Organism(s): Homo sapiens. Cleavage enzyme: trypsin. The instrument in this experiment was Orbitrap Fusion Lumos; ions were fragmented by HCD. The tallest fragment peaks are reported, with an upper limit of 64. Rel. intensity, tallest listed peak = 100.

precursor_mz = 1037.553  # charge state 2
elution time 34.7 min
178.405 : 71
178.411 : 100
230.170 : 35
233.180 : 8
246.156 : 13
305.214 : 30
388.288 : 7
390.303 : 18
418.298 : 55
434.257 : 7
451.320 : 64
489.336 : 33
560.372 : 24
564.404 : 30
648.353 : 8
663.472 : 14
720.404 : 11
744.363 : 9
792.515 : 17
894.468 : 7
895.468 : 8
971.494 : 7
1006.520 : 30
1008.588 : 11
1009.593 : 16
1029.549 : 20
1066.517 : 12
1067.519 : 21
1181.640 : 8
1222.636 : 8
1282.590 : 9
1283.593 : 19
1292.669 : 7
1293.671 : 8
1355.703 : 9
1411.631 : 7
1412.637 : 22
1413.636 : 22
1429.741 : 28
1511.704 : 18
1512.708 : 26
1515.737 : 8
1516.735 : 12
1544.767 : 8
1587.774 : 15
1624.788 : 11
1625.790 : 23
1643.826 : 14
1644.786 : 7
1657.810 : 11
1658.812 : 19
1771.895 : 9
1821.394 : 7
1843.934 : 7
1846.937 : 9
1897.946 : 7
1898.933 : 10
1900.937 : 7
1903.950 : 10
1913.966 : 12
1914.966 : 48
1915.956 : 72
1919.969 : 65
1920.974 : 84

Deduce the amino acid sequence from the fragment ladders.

Converting the precursor at m/z 1037.553 (2+) to neutral mass gives 2073.091 Da.

y series, read from the C-terminus, starting from water plus a proton (19.018):
y1 451.320: +432.302 = K(+304.21)
y2 564.404: +113.084 = L/I
y3 663.472: +99.068 = V
y4 792.515: +129.043 = E
y6 1008.588: +216.073 = a gap that may be D + T, or E + S (this step gives no order)
The gap from the last y ion to the whole peptide (MH+) is 1065.51, which corresponds to a gap, not read here

b ions in order from the N-terminus, measured from a proton (1.007):
b1 418.298: +417.291 = L/I with the terminal +304.21
b2 489.336: +71.038 = A
b3 560.372: +71.036 = A
b4 720.404: +160.032 = C(+57.02)
b6 894.468: +174.064 = tentatively S + S
b8 1066.517: +172.049 = a gap that may be D + G (this step gives no order)
b10 1282.590: +216.073 = a gap that may be D + T, or E + S (this step gives no order)
b11 1411.631: +129.041 = E
MH+ - H2O - last b ion: 644.46 = a gap, not read here

Together the steps give (+304.21)-LAAC(+57.02)(174.064 Da)(172.049 Da)(216.073 Da)EVLK(+304.21), with each open stretch written as its mass. Mass does not tell L from I, so L stands for either.

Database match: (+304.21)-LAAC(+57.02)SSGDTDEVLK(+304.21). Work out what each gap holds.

- SS: calculated 174.064, observed 174.064
- GD: calculated 172.048, observed 172.049
- TD: calculated 216.075, observed 216.073
Calculated mass 2073.091 Da; observed 2073.091 Da.

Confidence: near certain
Fragment assignments:
ion	m/z
whole tag	305.21
a1	390.30
b1	418.30
y1	451.32
b2	489.34
b3	560.37
y2	564.40
y3	663.47
b4	720.40
y4	792.52
b6	894.47
b6 13C	895.47
y6	1008.59
b8	1066.52
b10	1282.59
b11	1411.63